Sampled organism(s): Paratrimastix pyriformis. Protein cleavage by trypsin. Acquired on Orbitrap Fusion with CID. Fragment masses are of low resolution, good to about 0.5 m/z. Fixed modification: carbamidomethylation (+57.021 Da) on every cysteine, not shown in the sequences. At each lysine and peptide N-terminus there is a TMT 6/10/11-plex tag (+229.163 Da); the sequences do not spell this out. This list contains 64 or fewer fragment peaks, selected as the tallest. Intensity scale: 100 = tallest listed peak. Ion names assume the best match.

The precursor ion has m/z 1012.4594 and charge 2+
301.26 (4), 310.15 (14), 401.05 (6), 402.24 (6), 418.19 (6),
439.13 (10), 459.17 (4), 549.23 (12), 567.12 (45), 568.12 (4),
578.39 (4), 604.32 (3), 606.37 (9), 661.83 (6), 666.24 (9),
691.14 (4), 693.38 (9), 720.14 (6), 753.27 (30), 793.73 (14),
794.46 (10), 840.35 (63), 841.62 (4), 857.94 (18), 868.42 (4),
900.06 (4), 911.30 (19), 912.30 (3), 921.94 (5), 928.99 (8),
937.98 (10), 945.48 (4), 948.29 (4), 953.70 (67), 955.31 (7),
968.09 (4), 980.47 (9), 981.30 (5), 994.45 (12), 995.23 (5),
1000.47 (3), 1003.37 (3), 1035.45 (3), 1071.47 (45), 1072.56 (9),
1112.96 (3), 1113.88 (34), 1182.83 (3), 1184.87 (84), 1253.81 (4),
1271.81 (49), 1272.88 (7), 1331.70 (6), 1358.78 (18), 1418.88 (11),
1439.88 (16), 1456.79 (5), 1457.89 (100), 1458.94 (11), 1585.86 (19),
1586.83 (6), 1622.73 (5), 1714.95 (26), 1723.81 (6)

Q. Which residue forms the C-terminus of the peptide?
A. Methionine [M].

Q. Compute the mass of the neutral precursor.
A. Evaluating 2 × (m/z − 1.00728) gives 2022.904 Da.

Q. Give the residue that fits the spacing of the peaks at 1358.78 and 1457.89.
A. The residue mass of valine (V) is 99.07, which matches the gap of 99.11.

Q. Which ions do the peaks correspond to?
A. 310.15 [y2]; 439.13 [y3]; 567.12 [y4]; 666.24 [y5]; 753.27 [y6]; 840.35 [y7]; 911.30 [y8]; 1071.47 [y9]; 1331.70 [y11]; 1418.88 [y12]; 1622.73 [y14]; 1723.81 [y15]; 301.26 [b1]; 459.17 [b3]; 606.37 [b4]; 693.38 [b5]; 953.70 [b7]; 1113.88 [b8]; 1271.81 [b10]; 1358.78 [b11]; 1457.89 [b12]; 1585.86 [b13]; 1714.95 [b14]; 549.23 [y4-H2O]; 1253.81 [b10-H2O]; 1439.88 [b12-H2O]; 578.39 [a4]; 1184.87 [b9 or y10]; 568.12 [y4 isotope]; 912.30 [y8 isotope]; 1072.56 [y9 isotope]; 1272.88 [b10 isotope]; 1458.94 [b12 isotope]; 1586.83 [b13 isotope]

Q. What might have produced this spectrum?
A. ATGFSFLCASSVQECM
Assignment confidence: near certain